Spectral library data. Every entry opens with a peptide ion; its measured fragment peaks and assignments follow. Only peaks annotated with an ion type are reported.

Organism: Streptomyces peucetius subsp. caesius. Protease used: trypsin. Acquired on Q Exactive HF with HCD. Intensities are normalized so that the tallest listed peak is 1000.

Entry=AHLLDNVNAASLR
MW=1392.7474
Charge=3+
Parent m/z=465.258
Mass | RA | ion
--- | --- | ---
110.072 | 168 | Imm-H
158.092 | 198 | y1-NH3+
159.077 | 130 | int(AS)
173.129 | 134 | int(SL-CO)
175.119 | 715 | y1+
181.108 | 105 | a2+
201.123 | 224 | int(SL)
209.103 | 834 | b2+
230.078 | 66 | int(DN)
251.151 | 64 | int(HL)
254.150 | 227 | int(ASL-H2O)
271.177 | 109 | y2-NH3+
272.162 | 66 | int(ASL)
288.202 | 112 | y2+
322.188 | 803 | b3+
358.209 | 92 | y3-NH3+
375.235 | 638 | y3+
435.271 | 156 | b4+
446.272 | 1000 | y4+
456.243 | 95 | int(LLDN)
517.311 | 774 | y5+
550.302 | 383 | b5+
614.325 | 298 | y6-NH3+
631.361 | 621 | y6+
636.344 | 155 | a6+
646.326 | 91 | b6-H2O+
647.310 | 156 | b6-NH3+
664.342 | 786 | b6+
763.405 | 144 | b7+
$$$$
Confidence in the match: firm, 99%

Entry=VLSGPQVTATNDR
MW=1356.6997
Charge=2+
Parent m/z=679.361
Mass | RA | ion
--- | --- | ---
101.071 | 102 | Imm-Q
175.119 | 341 | y1+
185.165 | 618 | a2+
201.123 | 59 | int(LS)
213.160 | 220 | b2+
226.119 | 376 | int(PQ)
283.140 | 81 | int(GPQ)
300.193 | 60 | b3+
325.187 | 87 | int(PQV)
370.171 | 111 | int(SGPQ)
382.210 | 49 | int(GPQV)
492.744 | 123 | y9-NH3++
501.254 | 243 | y9++
505.235 | 162 | y4+
576.274 | 291 | y5+
677.322 | 1000 | y6+
776.393 | 514 | y7+
887.425 | 85 | y8-NH3+
904.441 | 168 | y8+
1001.497 | 221 | y9+
1041.497 | 70 | y10-NH3+
1058.531 | 238 | y10+
1145.559 | 450 | y11+
$$$$
Confidence in the match: firm, 99%

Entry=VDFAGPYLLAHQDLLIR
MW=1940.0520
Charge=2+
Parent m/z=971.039
Mass | RA | ion
--- | --- | ---
136.076 | 132 | Imm-Y
155.082 | 93 | int(GP)
175.119 | 392 | y1+
187.108 | 72 | a2+
199.180 | 54 | int(LL-CO)
215.101 | 184 | b2+
219.114 | 73 | int(FA)
226.118 | 51 | int(AGP)
227.176 | 46 | int(LL)
233.129 | 189 | int(PY-CO)
235.108 | 55 | int(DF-CO)
261.124 | 226 | int(PY)
263.104 | 90 | int(DF)
271.177 | 53 | y2-NH3+
288.205 | 115 | y2+
318.145 | 156 | int(GPY)
334.141 | 66 | int(DFA)
362.172 | 268 | b3+
374.208 | 181 | int(PYL)
391.161 | 104 | int(DFAG)
401.290 | 111 | y3+
431.233 | 92 | int(GPYL)
474.273 | 52 | y8-H2O++
487.293 | 48 | int(PYLL)
490.227 | 62 | b5+
514.371 | 600 | y4+
596.364 | 58 | y10++
629.400 | 194 | y5+
726.423 | 296 | y12++
750.351 | 75 | b7+
754.934 | 347 | y13++
757.458 | 326 | y6+
790.452 | 156 | y14++
863.982 | 89 | y15++
864.486 | 134 | y15++ iso1
877.492 | 47 | y7-NH3+
894.517 | 685 | y7+
965.554 | 998 | y8+
1078.638 | 1000 | y9+
1191.716 | 341 | y10+
1354.780 | 142 | y11+
1427.708 | 47 | b13+
1451.848 | 434 | y12+
1508.865 | 472 | y13+
1579.896 | 114 | y14+
$$$$
Confidence in the match: firm, 99%

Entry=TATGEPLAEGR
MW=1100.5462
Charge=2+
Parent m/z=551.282
Mass | RA | ion
--- | --- | ---
86.097 | 99 | Imm-L/I
102.055 | 83 | Imm-E
145.097 | 393 | a2+
155.081 | 59 | b2-H2O+
159.077 | 155 | int(TG)
173.092 | 409 | b2+
175.119 | 122 | y1+
187.072 | 70 | int(GE)
232.141 | 140 | y2+
270.109 | 79 | int(TGE-H2O)
288.118 | 91 | int(TGE)
313.152 | 72 | b4-H2O+
321.683 | 156 | y6++
361.184 | 73 | y3+
432.220 | 94 | y4+
442.193 | 63 | b5-H2O+
545.307 | 69 | y5+
642.357 | 1000 | y6+
771.397 | 73 | y7+
828.411 | 175 | y8+
929.465 | 189 | y9+
$$$$
Confidence in the match: firm, 99%

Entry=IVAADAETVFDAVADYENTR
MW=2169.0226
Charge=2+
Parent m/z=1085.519
Mass | RA | ion
--- | --- | ---
171.112 | 90 | int(VA)
175.119 | 90 | y1+
185.165 | 377 | a2+
187.071 | 77 | int(AD)
201.087 | 67 | int(AE)
213.160 | 450 | b2+
242.150 | 49 | int(VAA)
258.109 | 242 | int(AAD)
276.166 | 83 | y2+
284.197 | 314 | b3+
316.113 | 95 | int(DAE)
327.238 | 50 | a4+
329.145 | 130 | int(AADA)
355.236 | 56 | b4+
357.176 | 137 | int(VAAD)
373.183 | 52 | y3-NH3+
390.210 | 209 | y3+
470.262 | 120 | b5+
519.254 | 80 | y4+
541.302 | 56 | b6+
670.342 | 53 | b7+
682.316 | 778 | y5+
753.382 | 145 | b8-H2O+
771.389 | 54 | b8+
797.345 | 222 | y6+
868.380 | 495 | y7+
967.453 | 248 | y8+
1038.486 | 549 | y9+
1153.510 | 348 | y10+
1300.578 | 1000 | y11+
1399.661 | 322 | y12+
1500.700 | 381 | y13+
1611.718 | 56 | y14-H2O+
1629.748 | 180 | y14+
1700.769 | 154 | y15+
1815.791 | 112 | y16+
1886.857 | 56 | y17+
$$$$
Confidence in the match: firm, 99%